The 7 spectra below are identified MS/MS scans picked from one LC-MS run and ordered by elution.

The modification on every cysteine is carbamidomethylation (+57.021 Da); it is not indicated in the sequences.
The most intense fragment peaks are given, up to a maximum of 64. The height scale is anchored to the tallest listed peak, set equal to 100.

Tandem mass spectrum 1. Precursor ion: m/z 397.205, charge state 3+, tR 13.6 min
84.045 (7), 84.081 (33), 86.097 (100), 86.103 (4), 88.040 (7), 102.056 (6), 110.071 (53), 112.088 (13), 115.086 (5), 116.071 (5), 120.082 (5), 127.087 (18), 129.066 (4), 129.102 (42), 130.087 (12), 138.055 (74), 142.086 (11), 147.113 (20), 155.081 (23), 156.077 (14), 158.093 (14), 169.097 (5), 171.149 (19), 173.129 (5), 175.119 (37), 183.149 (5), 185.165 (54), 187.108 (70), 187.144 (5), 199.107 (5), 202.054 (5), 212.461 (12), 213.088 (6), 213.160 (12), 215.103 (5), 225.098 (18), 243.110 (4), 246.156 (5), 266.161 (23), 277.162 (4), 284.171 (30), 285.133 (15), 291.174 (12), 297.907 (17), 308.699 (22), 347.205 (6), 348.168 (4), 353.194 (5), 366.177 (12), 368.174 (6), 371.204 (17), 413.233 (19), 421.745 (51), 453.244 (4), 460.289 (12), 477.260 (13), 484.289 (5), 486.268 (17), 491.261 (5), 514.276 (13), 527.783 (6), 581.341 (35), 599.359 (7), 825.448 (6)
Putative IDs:
1. AM[+15.9949]EPERLTAR, confident
Modified residues: oxidation on M2
Chemical formula: C48H84N16O17S
Calculated mass: 1188.5921 Da
Neutral mass: 1188.593 Da
Stretches of unproven order: A1-M2, P4-E5
Marked peaks: 86.097 L/I immonium, 421.745 y7 2+, 175.119 y1, 155.081 b2-CH4SO, 308.699 y5 2+, 413.233 y7-NH3 2+, 486.268 y8 2+, 158.093 y1-NH3, 112.088 R-NH3 immonium, 477.260 y8-H2O 2+, 460.289 y4, 84.045 E-H2O immonium, 599.359 y5-NH3, 102.056 E immonium, 347.205 y3, 246.156 y2

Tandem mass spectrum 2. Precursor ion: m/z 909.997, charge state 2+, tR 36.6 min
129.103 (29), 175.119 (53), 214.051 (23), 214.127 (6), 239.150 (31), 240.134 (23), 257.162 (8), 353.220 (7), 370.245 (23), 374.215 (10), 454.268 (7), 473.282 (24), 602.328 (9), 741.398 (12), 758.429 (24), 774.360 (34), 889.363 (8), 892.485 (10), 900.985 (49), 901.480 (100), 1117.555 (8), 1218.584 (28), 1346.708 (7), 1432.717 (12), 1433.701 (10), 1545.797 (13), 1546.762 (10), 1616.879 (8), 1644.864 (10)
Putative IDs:
1. QKLTITNFDREAQVR, confident
Modified residues: none
Chemical formula: C78H131N25O25
Calculated mass: 1817.9748 Da
Neutral mass: 1817.979 Da
Stretches of unproven order: Q1-K2, T4-D9, A12-Q13
Marked peaks: 901.480 precursor-NH3 2+, 175.119 y1, 900.985 precursor-H2O 2+, 239.150 b2-H2O, 1218.584 y10-NH3, 473.282 y4, 758.429 y6, 240.134 b2-NH3, 370.245 b3, 1545.797 b13, 1432.717 y12-NH3, 741.398 y6-NH3, 1644.864 b14, 602.328 y5, 257.162 b2, 1616.879 a14, 1117.555 y9-NH3, 1346.708 b11, 454.268 b4-NH3, 353.220 b3-NH3

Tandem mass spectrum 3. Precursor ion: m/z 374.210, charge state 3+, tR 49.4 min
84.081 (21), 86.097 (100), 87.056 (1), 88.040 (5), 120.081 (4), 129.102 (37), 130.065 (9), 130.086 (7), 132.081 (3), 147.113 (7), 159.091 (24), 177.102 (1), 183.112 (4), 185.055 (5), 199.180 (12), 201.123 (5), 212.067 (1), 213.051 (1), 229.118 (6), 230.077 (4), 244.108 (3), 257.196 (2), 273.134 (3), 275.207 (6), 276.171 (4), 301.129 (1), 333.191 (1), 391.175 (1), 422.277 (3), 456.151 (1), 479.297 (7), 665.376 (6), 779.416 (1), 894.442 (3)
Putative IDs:
1. LLDNWGFKK, confident
Modified residues: none
Chemical formula: C54H81N13O13
Calculated mass: 1119.6077 Da
Neutral mass: 1119.608 Da
Stretches of unproven order: none
Marked peaks: 86.097 L/I immonium, 129.102 y1-H2O, 159.091 W immonium, 84.081 K-NH3 immonium, 199.180 a2, 479.297 y4, 147.113 y1, 130.086 y1-NH3, 665.376 y5, 275.207 y2, 229.118 internal LD, 88.040 D immonium, 201.123 internal LD-CO, 120.081 F immonium, 276.171 internal FK, 230.077 internal DN, 894.442 y7, 244.108 internal WG, 273.134 internal NW-CO, 422.277 y3, 257.196 y2-H2O, 87.056 N immonium, 779.416 y6, 301.129 internal NW, 391.175 internal WGF, 333.191 y5 2+

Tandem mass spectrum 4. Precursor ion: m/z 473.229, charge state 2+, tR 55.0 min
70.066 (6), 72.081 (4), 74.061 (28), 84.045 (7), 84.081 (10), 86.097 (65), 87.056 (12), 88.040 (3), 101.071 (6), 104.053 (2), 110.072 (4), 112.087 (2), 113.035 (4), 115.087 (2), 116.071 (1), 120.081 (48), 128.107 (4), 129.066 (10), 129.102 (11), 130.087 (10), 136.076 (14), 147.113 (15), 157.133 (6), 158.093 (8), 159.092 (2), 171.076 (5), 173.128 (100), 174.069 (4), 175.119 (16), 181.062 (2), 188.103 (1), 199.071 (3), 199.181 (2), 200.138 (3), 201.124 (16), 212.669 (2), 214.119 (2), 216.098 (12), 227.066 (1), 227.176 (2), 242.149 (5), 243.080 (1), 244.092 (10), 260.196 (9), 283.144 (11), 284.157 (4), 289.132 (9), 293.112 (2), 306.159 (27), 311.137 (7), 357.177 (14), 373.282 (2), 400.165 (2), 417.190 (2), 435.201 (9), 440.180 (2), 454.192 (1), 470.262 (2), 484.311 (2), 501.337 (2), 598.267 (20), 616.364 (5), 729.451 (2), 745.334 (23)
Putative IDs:
1. SLFYEMR, confident
Modified residues: none
Chemical formula: C43H64N10O12S
Calculated mass: 944.4426 Da
Neutral mass: 944.443 Da
Stretches of unproven order: S1-L2
Marked peaks: 173.128 a2, 86.097 L/I immonium, 120.081 F immonium, 306.159 y2, 745.334 y5, 598.267 y4, 175.119 y1, 201.124 b2, 136.076 Y immonium, 283.144 internal FY-CO, 435.201 y3, 289.132 y2-NH3, 158.093 y1-NH3, 84.045 E-H2O immonium, 311.137 internal FY, 104.053 M immonium, 112.087 R-NH3 immonium, 440.180 internal FYE, 293.112 internal YE, 417.190 y3-H2O

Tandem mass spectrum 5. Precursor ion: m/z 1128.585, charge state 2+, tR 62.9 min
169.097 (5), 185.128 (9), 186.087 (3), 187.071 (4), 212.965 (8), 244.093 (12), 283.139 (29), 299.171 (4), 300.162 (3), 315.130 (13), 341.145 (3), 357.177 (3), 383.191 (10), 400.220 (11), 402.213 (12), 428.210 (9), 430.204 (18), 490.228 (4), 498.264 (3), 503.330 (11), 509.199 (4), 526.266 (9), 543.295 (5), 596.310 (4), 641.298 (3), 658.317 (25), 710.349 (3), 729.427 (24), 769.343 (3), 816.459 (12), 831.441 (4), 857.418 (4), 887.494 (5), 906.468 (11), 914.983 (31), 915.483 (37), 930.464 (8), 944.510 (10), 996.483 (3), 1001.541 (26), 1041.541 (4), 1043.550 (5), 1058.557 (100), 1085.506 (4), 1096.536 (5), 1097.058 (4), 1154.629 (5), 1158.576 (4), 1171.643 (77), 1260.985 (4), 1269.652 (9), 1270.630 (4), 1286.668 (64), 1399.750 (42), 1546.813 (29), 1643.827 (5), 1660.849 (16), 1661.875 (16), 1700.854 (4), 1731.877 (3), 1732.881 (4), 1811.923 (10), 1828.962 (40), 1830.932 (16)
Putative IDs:
1. LAGGEPANFLDIGGGASPERVTK, confident
Modified residues: none
Chemical formula: C98H158N28O33
Calculated mass: 2255.1546 Da
Neutral mass: 2255.155 Da
Stretches of unproven order: L1-A2, P18-E19, R20-K23
Marked peaks: 1058.557 y11, 1171.643 y12, 1286.668 y13, 1399.750 y14, 1828.962 y18, 915.483 y18 2+ isotope, 914.983 y18 2+, 283.139 internal PAN, 1546.813 y15, 1001.541 y10, 658.317 internal PANFLD, 729.427 y6, 1660.849 y16, 315.130 internal AGGE, 816.459 y7, 244.093 internal GGE, 400.220 a5, 503.330 y4, 906.468 y18-NH3 2+, 1811.923 y18-NH3, 944.510 y9, 428.210 b5, 185.128 b2, 1269.652 y13-NH3, 169.097 internal PA, 1643.827 y16-NH3, 887.494 y8, 543.295 internal PANFL, 1154.629 y12-NH3, 187.071 internal GE, 1732.881 y17 isotope, 857.418 b9, 490.228 internal NFLD, 1041.541 y11-NH3, 596.310 b7, 299.171 b4, 1731.877 y17, 341.145 internal GGEP, 186.087 internal AN, 710.349 b8, 996.483 b21-NH3 2+

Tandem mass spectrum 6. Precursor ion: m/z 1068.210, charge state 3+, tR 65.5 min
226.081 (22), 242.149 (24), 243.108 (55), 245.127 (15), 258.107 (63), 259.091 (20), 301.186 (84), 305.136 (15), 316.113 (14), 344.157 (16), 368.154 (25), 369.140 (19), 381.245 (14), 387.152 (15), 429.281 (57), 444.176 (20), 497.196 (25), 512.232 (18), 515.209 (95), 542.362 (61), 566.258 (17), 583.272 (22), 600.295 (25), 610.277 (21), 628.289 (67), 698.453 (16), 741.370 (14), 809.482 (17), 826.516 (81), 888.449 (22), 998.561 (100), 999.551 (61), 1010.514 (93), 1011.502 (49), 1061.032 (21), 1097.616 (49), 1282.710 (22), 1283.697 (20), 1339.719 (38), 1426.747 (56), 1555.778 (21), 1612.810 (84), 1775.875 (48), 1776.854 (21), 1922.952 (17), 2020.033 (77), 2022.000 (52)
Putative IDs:
1. AGDEGALILNQTPFYGESGGQVGDQGVIKGPK, confident
Modified residues: none
Chemical formula: C140H220N38O48
Calculated mass: 3201.5942 Da
Neutral mass: 3201.608 Da
Stretches of unproven order: A1-Q11, G20-Q21, G23-D24, G26-V27, G30-K32
Marked peaks: 998.561 y10, 1010.514 y20 2+, 1612.810 y17, 301.186 y3, 826.516 y8, 2020.033 y20, 258.107 internal EGA, 542.362 y5, 429.281 y4, 1426.747 y15, 243.108 internal NQ, 1097.616 y11, 1775.875 y18, 1339.719 y14, 242.149 internal GAL, 1282.710 y13, 888.449 y18 2+, 226.081 b3-H2O, 1776.854 b17, 1061.032 y21 2+, 1555.778 y16, 809.482 y8-NH3, 1922.952 y19, 698.453 y7, 344.157 internal NQT, 245.127 internal PF

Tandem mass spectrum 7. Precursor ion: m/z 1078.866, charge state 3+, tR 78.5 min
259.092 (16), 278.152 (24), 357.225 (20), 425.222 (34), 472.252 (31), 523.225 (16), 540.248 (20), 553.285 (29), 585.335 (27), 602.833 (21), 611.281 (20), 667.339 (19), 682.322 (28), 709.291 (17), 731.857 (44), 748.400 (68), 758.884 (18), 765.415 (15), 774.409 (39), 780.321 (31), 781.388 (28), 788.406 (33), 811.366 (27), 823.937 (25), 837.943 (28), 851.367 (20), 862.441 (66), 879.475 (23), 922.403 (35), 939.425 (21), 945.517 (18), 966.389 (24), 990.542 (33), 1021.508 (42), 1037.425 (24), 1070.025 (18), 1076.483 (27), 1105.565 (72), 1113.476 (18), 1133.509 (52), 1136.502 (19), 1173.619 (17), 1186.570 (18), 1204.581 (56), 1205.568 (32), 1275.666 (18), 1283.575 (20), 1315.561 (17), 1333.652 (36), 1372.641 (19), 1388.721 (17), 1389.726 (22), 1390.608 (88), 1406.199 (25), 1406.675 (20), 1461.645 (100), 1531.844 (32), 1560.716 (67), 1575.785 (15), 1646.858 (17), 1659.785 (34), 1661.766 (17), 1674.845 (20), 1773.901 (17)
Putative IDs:
1. SIRDLYNKDVEEIVVAGEAGHQEAADFMK, confident
Modified residues: none
Chemical formula: C140H220N38O48S
Calculated mass: 3233.5663 Da
Neutral mass: 3233.576 Da
Stretches of unproven order: S1-R3, V10-E11, G17-A19, M28-K29
Marked peaks: 1461.645 y14, 1390.608 y13, 1105.565 b9, 748.400 b6, 1560.716 y15, 862.441 b7, 1133.509 y10, 731.857 b12 2+, 922.403 y8-NH3, 425.222 y3, 1659.785 y16, 990.542 b8, 788.406 b13 2+, 472.252 b4, 553.285 b9 2+, 682.322 y6, 837.943 b14 2+, 1076.483 y9, 585.335 b5, 811.366 y7, 278.152 y2, 939.425 y8, 357.225 b3, 611.281 y5, 540.248 y4, 667.339 b11 2+, 1315.561 y12-H2O, 523.225 y4-NH3, 259.092 internal EE, 1575.785 b13

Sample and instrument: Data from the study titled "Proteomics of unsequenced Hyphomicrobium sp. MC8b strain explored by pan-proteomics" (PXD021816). Taxonomy: Hyphomicrobium sp. MC8b. Peptides were produced with trypsin as the protease. MS/MS acquired on Q Exactive HF.